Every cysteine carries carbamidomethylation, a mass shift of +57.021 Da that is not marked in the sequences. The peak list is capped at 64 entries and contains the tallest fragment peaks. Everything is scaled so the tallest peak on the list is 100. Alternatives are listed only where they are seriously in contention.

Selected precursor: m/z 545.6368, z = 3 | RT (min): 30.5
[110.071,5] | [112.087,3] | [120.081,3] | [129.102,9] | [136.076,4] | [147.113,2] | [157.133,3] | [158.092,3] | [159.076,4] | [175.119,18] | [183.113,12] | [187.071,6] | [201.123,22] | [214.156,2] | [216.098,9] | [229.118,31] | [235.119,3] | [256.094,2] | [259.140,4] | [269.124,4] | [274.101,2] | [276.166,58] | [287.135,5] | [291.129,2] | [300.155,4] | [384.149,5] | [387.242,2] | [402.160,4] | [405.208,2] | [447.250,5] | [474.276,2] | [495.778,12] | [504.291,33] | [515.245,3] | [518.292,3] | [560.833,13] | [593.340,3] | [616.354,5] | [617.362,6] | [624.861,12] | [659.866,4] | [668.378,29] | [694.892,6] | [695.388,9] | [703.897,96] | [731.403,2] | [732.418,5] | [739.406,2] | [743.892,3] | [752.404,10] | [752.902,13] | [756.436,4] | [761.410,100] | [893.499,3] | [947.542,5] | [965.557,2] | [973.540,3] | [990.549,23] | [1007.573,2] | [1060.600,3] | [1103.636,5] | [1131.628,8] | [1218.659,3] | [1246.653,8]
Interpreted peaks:
175.119,y1
276.166,y2
405.208,y3
518.292,y4
617.362,y5
1007.573,y8
504.291,y8++
560.833,y9++
624.861,y10++
668.378,y11++
703.897,y12++
761.410,y13++
229.118,b2
300.155,b3
515.245,b5
158.092,y1-NH3
259.140,y2-NH3
756.436,y6-NH3
893.499,y7-NH3
447.250,y7-NH3++
990.549,y8-NH3
495.778,y8-NH3++
1103.636,y9-NH3
616.354,y10-NH3++
659.866,y11-NH3++
694.892,y12-H2O++
695.388,y12-NH3++
752.404,y13-H2O++
752.902,y13-NH3++
201.123,a2
159.076,internal AS
187.071,internal DA
216.098,internal SQ
235.119,internal PH
269.124,internal ASQ-H2O
287.135,internal ASQ
402.160,internal DASQ
732.418,internal PHRVLE
110.071,Imm-H
112.087,Imm-R-NH3
Possible peptides:
1. IDASQLPHRVLETR (prob. 99%)
Explained intensity: 86%
Precursor neutral mass: 1633.889 Da

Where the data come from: Sample details: run type: standard. Fragmentation = HCD. No biological sample was used; the peptides were synthesised.